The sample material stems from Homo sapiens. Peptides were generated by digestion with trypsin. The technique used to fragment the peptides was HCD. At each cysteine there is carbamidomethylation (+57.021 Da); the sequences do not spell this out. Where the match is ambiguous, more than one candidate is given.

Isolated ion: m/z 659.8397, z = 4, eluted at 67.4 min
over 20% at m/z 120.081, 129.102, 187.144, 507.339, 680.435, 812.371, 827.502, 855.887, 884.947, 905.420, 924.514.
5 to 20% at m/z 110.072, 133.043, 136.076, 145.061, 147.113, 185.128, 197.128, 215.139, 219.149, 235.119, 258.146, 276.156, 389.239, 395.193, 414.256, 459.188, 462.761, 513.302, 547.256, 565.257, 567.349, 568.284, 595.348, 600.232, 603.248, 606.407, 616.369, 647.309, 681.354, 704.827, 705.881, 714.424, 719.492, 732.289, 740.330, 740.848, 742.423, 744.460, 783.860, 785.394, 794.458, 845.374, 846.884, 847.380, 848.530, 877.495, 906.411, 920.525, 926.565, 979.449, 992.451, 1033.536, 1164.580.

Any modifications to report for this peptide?
None to report.

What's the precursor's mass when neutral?
Subtract 1.00728 from the m/z and multiply the result by 4: 2635.330 Da.

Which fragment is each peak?
120.08 = imm F, 129.10 = y1-H2O, 133.04 = imm C(cam), 145.06 = int(SG), 147.11 = y1, 197.13 = int(PV), 258.15 = y2-H2O, 276.16 = y2, 389.24 = y3, 414.26 = b7 2+, 567.35 = b5, 616.37 = y5, 647.31 = y10 2+, 680.44 = b6, 704.83 = y11 2+, 744.46 = y6, 783.86 = y13 2+, 812.37 = y14 2+, 827.50 = b7, 846.88 = y15-H2O 2+, 847.38 = y15-NH3 2+, 855.89 = y15 2+, 905.42 = y16 2+, 926.57 = b8, 1033.54 = y8, 1164.58 = y9

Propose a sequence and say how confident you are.
1. LKEPVLFVSGSADEMCEKNLLEK (prob. 0.99)

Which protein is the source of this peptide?
Testis-expressed protein 30 (TEX30, Q5JUR7), residues 151 to 173.

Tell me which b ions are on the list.
b5, b6, b7 and b8.

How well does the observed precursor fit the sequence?
We calculate m/z 659.8382, so the error is +2.3 ppm.